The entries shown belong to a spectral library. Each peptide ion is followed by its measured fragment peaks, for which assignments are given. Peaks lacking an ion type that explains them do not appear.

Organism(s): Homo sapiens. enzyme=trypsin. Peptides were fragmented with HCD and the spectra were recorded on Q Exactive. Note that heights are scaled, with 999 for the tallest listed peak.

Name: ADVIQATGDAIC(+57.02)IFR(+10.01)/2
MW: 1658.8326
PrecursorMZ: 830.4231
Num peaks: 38
101.071 97 Imm-Q
120.081 140 Imm-F
155.081 72 int. AT-H2O
159.076 37 a2
172.107 44 int. QA-CO
173.092 31 int. AT
185.127 205 y1
185.165 128 int. VI-CO
187.071 151 b2
200.103 89 int. QA
213.159 65 int. VI
215.103 44 int. DV
242.150 236 int. IQ
258.144 138 a3
274.102 40 int. TGD
286.139 999 b3
313.187 59 int. IQA
328.186 82 int. DVI
332.195 153 y2
341.218 53 int. VIQ
357.176 39 int. GDAI
371.229 89 a4
399.223 143 b4
445.279 75 y3
527.283 46 b5
598.323 51 b6
605.309 226 y4
622.311 66 y11-H2O++
718.390 104 y5
789.428 373 y6
904.456 97 y7
961.478 430 y8
1062.525 595 y9
1115.544 65 y10-H2O
1133.563 681 y10
1243.605 63 y11-H2O
1244.597 190 y11-NH3
1261.619 353 y11
Reliability: 0.99